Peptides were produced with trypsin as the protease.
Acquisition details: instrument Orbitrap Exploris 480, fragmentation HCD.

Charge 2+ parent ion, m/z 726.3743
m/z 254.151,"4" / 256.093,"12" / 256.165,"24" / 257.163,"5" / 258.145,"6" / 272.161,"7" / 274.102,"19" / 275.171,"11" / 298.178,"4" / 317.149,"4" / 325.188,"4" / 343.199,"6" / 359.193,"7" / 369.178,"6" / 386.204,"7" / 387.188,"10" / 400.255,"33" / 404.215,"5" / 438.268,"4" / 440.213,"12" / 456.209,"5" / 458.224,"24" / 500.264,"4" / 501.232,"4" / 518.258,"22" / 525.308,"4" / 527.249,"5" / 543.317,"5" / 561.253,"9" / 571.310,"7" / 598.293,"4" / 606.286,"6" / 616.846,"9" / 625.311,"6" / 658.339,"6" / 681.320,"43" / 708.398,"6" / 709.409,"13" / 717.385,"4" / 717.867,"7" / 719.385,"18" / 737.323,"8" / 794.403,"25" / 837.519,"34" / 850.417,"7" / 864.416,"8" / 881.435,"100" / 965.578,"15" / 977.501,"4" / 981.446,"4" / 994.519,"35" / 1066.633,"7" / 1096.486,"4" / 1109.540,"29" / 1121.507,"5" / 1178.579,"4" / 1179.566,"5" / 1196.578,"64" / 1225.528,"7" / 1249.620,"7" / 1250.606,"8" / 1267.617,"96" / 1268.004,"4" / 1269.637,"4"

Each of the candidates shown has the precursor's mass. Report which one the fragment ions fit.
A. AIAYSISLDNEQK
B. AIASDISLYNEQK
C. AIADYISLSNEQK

Answer B: AIASDISLYNEQK.

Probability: 99%
Peaks accounted for: 881.435 -> y7; 1267.617 -> y11; 1196.578 -> y10; 681.320 -> y5; 994.519 -> y8; 1109.540 -> y9; 794.403 -> y6; 256.165 -> b3; 458.224 -> b5; 518.258 -> y4; 274.102 -> internal-ASD; 256.093 -> internal-ASD-H2O; 440.213 -> b5-H2O; 275.171 -> y2; 387.188 -> y3-NH3; 864.416 -> y7-NH3; 386.204 -> y3-H2O; 571.310 -> b6; 272.161 -> internal-IAS; 625.311 -> y11-H2O^2+; 258.145 -> y2-NH3; 343.199 -> b4; 658.339 -> b7; 404.215 -> y3; 257.163 -> y2-H2O; 543.317 -> a6; 501.232 -> y4-NH3; 254.151 -> internal-IAS-H2O; 977.501 -> y8-NH3; 325.188 -> b4-H2O